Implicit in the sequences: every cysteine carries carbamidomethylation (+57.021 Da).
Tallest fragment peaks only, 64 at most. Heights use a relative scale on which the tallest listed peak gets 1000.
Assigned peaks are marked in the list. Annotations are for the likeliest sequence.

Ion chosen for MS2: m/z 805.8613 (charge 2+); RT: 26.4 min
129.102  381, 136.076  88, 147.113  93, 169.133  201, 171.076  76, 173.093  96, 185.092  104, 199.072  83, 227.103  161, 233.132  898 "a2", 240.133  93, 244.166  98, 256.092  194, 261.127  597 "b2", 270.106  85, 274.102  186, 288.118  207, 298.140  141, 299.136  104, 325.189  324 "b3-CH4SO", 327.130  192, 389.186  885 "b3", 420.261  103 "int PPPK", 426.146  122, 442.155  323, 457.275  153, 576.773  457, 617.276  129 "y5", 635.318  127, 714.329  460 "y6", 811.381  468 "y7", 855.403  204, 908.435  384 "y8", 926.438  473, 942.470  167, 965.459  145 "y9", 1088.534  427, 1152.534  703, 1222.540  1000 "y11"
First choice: M(+15.99)IQPCGPPPPKEED, probability 0.99
Backbone bonds with an ion: 7 of 13
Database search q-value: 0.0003
Source protein: Splicing factor 3B subunit 5 (PANT1444_LOCUS19351, A0A7S0I1I5)

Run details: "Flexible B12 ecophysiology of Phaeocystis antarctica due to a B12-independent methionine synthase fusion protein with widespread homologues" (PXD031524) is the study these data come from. The biological source of the sample is Phaeocystis antarctica. The proteins underwent trypsin digestion. The measurements were made on Q Exactive.